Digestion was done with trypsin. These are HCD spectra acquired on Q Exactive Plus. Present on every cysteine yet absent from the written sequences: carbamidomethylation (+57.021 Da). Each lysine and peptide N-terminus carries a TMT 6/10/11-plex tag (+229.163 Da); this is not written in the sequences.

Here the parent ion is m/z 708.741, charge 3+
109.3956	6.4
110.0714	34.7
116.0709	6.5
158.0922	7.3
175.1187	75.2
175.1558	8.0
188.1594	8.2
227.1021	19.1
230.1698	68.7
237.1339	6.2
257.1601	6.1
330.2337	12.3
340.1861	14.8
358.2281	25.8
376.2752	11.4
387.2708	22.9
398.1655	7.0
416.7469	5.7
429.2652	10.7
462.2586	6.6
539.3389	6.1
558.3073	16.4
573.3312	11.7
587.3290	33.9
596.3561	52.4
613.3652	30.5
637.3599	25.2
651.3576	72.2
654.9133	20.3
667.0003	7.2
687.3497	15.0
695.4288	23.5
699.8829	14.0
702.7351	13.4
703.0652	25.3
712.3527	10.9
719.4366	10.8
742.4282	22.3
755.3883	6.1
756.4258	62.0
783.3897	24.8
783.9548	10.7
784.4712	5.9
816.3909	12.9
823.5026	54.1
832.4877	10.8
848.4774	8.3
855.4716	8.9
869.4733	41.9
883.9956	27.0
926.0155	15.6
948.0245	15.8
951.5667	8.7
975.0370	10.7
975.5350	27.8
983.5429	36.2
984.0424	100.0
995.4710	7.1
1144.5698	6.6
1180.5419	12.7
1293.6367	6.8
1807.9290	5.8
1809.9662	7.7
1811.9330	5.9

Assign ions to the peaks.
158.0922 is y1-NH3, 175.1187 is y1, 227.1021 is internal PE, 230.1698 is tag ion, 257.1601 is y2-NH3, 330.2337 is a1, 340.1861 is internal LPE, 358.2281 is b1, 387.2708 is y3, 429.2652 is b2, 558.3073 is b3, 587.3290 is b6 2+, 613.3652 is y5, 651.3576 is b7 2+, 654.9133 is y9 2+, 687.3497 is b4, 699.8829 is b8 2+, 702.7351 is parent-H2O 3+, 703.0652 is parent-NH3 3+, 719.4366 is y10 2+, 756.4258 is b9 2+, 783.9548 is y11 2+, 816.3909 is b5, 823.5026 is y7, 848.4774 is y12 2+, 869.4733 is b11 2+, 883.9956 is y13 2+, 926.0155 is b12 2+, 951.5667 is y8

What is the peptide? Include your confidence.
{"QAEEEKQPLPELVR": "99%"}